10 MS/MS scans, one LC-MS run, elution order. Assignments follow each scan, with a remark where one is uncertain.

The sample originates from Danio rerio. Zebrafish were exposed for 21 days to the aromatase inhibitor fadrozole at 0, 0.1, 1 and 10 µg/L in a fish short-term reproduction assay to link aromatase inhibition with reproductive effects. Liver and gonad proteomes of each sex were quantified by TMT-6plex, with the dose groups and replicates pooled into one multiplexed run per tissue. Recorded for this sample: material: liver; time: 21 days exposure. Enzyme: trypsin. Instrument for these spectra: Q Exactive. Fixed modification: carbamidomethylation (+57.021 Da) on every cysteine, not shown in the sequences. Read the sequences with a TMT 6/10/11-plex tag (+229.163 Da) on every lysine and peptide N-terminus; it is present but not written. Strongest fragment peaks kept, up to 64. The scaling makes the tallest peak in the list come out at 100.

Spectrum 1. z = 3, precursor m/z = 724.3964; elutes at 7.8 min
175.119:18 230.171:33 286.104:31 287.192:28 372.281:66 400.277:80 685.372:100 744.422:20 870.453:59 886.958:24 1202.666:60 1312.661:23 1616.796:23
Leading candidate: GIP(ox)GDQGVSGP(ox)AGVKGER (low, 40%)
Assigned peaks: y1 at 175.119 | whole tag at 230.171 | internal P(ox)GD at 286.104 | b1 at 287.192 | a2 at 372.281 | b2 at 400.277 | b5 at 685.372 | b7 at 870.453 | y10 at 1202.666

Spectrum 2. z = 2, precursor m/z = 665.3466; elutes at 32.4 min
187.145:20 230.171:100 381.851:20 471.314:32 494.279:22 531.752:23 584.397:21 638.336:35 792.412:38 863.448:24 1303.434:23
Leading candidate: YTSGPGAATIY (high, 85%)
Molecular formula: C58[13C]4H93N12[15N]O19
Assigned peaks: whole tag at 230.171 | b2 at 494.279 | b4 at 638.336 | b6 at 792.412 | b7 at 863.448

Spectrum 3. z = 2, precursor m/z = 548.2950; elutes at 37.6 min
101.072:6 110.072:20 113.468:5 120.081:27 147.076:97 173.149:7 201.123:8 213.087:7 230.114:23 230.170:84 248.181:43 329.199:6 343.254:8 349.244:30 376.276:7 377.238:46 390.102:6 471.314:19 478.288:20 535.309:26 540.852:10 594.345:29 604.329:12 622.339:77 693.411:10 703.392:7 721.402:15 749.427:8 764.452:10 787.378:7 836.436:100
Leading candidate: FTGSVDIQ (very high, 99%)
Molecular formula: C46[13C]4H79N10[15N]O16
Assigned peaks: imm(Q) at 101.072 | imm(F) at 120.081 | y1 at 147.076 | whole tag at 230.170 | a1 at 349.244 | b1 at 377.238 | b2 at 478.288 | b3 at 535.309 | a4 at 594.345 | b4-H2O at 604.329 | b4 at 622.339 | a5 at 693.411 | b5-H2O at 703.392 | b5 at 721.402 | b6 at 836.436

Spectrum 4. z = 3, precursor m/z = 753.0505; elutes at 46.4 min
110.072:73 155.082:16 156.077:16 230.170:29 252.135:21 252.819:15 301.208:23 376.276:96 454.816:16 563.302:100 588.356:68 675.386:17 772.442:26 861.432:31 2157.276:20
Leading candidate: AFDPSNMPPGIEPSPDK (high, 90%)
Molecular formula: C95[13C]8H159N21[15N]2O31S
Assigned peaks: internal PG at 155.082 | whole tag at 230.170 | internal PPG at 252.135 | b1 at 301.208 | y1 at 376.276 | b3 at 563.302 | y3 at 588.356 | y4 at 675.386 | y5 at 772.442 | b6 at 861.432

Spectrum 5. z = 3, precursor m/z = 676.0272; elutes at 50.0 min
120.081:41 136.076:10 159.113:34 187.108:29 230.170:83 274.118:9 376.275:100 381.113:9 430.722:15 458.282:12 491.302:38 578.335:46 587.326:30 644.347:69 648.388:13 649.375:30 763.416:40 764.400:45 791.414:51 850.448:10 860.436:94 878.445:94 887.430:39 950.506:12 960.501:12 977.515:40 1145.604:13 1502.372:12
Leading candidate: VEEGFSVVSVDASDK (very high, 99%)
Molecular formula: C83[13C]8H146N18[15N]2O31
Assigned peaks: imm(F) at 120.081 | internal SV-CO at 159.113 | internal SV at 187.108 | whole tag at 230.170 | y1 at 376.275 | b2 at 458.282 | y2 at 491.302 | y3 at 578.335 | b3 at 587.326 | b4 at 644.347 | y4 at 649.375 | a5 at 763.416 | y5 at 764.400 | b5 at 791.414 | a6 at 850.448 | b6-H2O at 860.436 | b6 at 878.445 | y7 at 950.506 | b7 at 977.515 | b9-H2O at 1145.604

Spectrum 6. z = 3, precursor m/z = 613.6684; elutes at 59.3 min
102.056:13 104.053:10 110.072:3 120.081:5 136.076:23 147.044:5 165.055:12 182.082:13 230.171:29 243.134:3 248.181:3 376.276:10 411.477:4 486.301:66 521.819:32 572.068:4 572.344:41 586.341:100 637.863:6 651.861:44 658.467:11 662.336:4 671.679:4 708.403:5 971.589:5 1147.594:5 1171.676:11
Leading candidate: AKPTDAEMLEIY (very high, 99%)
Molecular formula: C77[13C]8H137N15[15N]2O25S
Assigned peaks: imm(E) at 102.056 | imm(M) at 104.053 | imm(Y) at 136.076 | y1 at 182.082 | whole tag at 230.171 | internal LE at 243.134 | b5^2 at 486.301 | b6^2 at 521.819 | b7^2 at 586.341 | b8^2 at 651.861 | b2 at 658.467 | b9^2 at 708.403 | b5 at 971.589 | b7 at 1171.676

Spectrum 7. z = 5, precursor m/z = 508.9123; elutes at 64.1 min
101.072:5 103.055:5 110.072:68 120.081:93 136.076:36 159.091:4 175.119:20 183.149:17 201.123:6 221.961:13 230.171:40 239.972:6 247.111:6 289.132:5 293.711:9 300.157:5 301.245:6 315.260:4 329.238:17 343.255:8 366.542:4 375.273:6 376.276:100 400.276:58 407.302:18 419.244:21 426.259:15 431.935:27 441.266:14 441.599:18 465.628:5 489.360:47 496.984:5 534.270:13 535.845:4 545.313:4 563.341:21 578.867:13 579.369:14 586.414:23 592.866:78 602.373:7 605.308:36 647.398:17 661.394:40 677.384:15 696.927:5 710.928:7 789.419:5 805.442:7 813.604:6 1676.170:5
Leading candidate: IIKPCNHVLSVSFPIK as its M+1 isotope (very high, 99%)
Molecular formula: C110[13C]12H202N25[15N]3O27S
Assigned peaks: imm(H) at 110.072 | imm(F) at 120.081 | internal LS at 201.123 | whole tag at 230.171 | y3^2 at 293.711 | a1 at 315.260 | b1 at 343.255 | y1 at 376.276 | b3^2 at 407.302 | b7^3 at 441.266 | b7^3+i at 441.599 | y2 at 489.360 | b5^2 at 535.845 | y3 at 586.414 | b6^2 at 592.866 | b7^2 at 661.394 | b8^2 at 710.928 | b3 at 813.604

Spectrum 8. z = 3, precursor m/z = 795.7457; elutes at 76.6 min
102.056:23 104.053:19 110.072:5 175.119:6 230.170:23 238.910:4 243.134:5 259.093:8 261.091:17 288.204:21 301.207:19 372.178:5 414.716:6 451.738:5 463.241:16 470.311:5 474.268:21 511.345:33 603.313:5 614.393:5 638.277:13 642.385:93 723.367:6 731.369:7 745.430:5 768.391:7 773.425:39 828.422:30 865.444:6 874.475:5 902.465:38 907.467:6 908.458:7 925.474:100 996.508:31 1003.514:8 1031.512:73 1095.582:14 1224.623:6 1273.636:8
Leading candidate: APLMM(ox)EEIEVAPPQEGEIR as its M+1 isotope (high, 90%)
Molecular formula: C100[13C]4H171N24[15N]O34S2
Assigned peaks: imm(E) at 102.056 | imm(M) at 104.053 | y1 at 175.119 | whole tag at 230.170 | internal EI at 243.134 | internal EE at 259.093 | y2 at 288.204 | b1 at 301.207 | internal EEI at 372.178 | y7^2 at 414.716 | y8^2 at 463.241 | y4 at 474.268 | b3 at 511.345 | y5 at 603.313 | a4 at 614.393 | internal PPQEGE at 638.277 | b4 at 642.385 | y6 at 731.369 | y7 at 828.422 | y8-H2O at 907.467 | y8 at 925.474 | y9 at 996.508 | y10 at 1095.582 | y11 at 1224.623

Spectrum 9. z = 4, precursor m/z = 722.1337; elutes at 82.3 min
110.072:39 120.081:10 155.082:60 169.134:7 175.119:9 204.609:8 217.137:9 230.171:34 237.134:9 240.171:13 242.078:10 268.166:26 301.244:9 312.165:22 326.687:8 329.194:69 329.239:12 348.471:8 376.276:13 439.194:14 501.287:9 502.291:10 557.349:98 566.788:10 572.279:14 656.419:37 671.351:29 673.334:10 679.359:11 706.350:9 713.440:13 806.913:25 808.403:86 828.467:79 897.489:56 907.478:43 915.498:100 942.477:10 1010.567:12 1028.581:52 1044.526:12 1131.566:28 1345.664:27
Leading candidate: VLDVGDSLIMPGIVDSHVHVNEPGR as its M+1 isotope (very high, 99%)
Molecular formula: C123[13C]4H207N34[15N]O39S
Assigned peaks: imm(H) at 110.072 | internal PG at 155.082 | y1 at 175.119 | whole tag at 230.171 | internal HV at 237.134 | internal PGI at 268.166 | a1 at 301.244 | y3-NH3 at 312.165 | y3 at 329.194 | b1 at 329.239 | internal VDSH at 439.194 | b3 at 557.349 | y5 at 572.279 | b4 at 656.419 | y6 at 671.351 | y12^2 at 673.334 | b5 at 713.440 | y15^2 at 806.913 | y7 at 808.403 | b6 at 828.467 | b7-H2O at 897.489 | y8 at 907.478 | b7 at 915.498 | b8-H2O at 1010.567 | b8 at 1028.581 | y9 at 1044.526 | y10 at 1131.566 | y12 at 1345.664

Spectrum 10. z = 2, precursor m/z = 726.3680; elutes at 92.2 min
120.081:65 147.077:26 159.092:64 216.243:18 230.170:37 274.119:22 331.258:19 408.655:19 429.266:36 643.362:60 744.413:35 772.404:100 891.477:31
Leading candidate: AQVDEFLSWQ (moderate, 75%)
Assigned peaks: imm(F) at 120.081 | y1 at 147.077 | imm(W) at 159.092 | whole tag at 230.170 | internal SW at 274.119 | b2 at 429.266 | b4 at 643.362 | a5 at 744.413 | b5 at 772.404